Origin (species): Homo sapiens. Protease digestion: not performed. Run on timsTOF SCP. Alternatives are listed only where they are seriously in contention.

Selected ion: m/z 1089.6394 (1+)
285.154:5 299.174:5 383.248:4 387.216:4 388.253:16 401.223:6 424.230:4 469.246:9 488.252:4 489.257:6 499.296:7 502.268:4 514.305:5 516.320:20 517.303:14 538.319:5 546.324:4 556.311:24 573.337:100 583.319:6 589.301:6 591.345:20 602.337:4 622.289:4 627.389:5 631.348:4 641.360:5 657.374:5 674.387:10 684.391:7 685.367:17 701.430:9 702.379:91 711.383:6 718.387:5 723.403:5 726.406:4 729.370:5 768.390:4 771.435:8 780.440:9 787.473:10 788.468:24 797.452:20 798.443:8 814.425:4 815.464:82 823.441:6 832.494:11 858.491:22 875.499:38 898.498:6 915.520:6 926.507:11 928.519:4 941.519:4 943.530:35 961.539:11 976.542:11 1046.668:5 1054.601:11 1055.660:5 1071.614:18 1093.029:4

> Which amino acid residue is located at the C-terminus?
Lysine (K)

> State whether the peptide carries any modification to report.
Modifications to report: none.

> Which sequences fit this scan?
LTSSKGQLQK [0.99]

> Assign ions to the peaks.
299.174 [internal GQL] | 388.253 [y3] | 499.296 [b5-H2O] | 516.320 [y4] | 517.303 [b5] | 556.311 [b6-H2O] | 573.337 [y5] | 674.387 [a7] | 685.367 [b7-NH3] | 701.430 [y6] | 702.379 [b7] | 771.435 [y7-NH3] | 787.473 [a8] | 788.468 [y7] | 797.452 [b8-H2O] | 798.443 [b8-NH3] | 815.464 [b8] | 875.499 [y8] | 915.520 [a9] | 926.507 [b9-NH3] | 943.530 [b9] | 976.542 [y9] | 1071.614 [precursor-H2O]

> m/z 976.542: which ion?
Assignment for m/z 976.542: y9, i.e. the last 9 residues (TSSKGQLQK), charge 1+.